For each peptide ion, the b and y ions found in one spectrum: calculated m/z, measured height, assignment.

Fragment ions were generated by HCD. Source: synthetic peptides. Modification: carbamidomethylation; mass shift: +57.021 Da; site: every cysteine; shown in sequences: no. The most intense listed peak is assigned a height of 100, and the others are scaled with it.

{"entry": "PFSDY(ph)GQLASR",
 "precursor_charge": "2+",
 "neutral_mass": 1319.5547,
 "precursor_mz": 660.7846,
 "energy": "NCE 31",
 "mz_array": [175.119,245.128,262.151,332.160,333.188,446.272,447.187,495.208,538.724,574.331,612.258,631.352,690.217,874.382,988.381,989.409,1059.418,1076.441,1223.509],
 "intensity_array": [7,33,11,11,17,12,12,2,7,3,12,18,3,29,2,24,6,100,28],
 "annotation": ["y1","b2","y2","b3","y3","y4","b4","y8 2+","y9 2+","y5","y10 2+","y6","b5","y7","b8","y8","b9","y9","y10"]}

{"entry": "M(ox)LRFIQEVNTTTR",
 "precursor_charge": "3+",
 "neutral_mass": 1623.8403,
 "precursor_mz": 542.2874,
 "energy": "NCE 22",
 "mz_array": [175.119,276.167,296.656,339.194,346.190,377.214,403.223,467.744,474.741,478.262,517.279,531.283,564.296,574.300,592.305,624.824,675.348,677.380,682.868,691.373,805.439,820.416,934.482,948.474,1033.550],
 "intensity_array": [4,4,4,4,9,11,35,76,7,22,20,11,7,11,100,4,4,20,4,22,13,22,39,4,7],
 "annotation": ["y1","y2","y5 2+","b5 2+","y6 2+","y3","b6 2+","b7 2+","y8 2+","y4","b8 2+","y9 2+","b4","b9 2+","y5","b10 2+","b11 2+","b5","y11 2+","y6","b6","y7","b7","y8","b8"]}

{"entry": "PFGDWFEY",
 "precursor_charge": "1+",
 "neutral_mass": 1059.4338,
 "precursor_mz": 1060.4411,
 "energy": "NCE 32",
 "mz_array": [245.128,302.150,417.177,603.256,750.325,879.367],
 "intensity_array": [19,20,100,25,15,10],
 "annotation": ["b2","b3","b4","b5","b6","b7"]}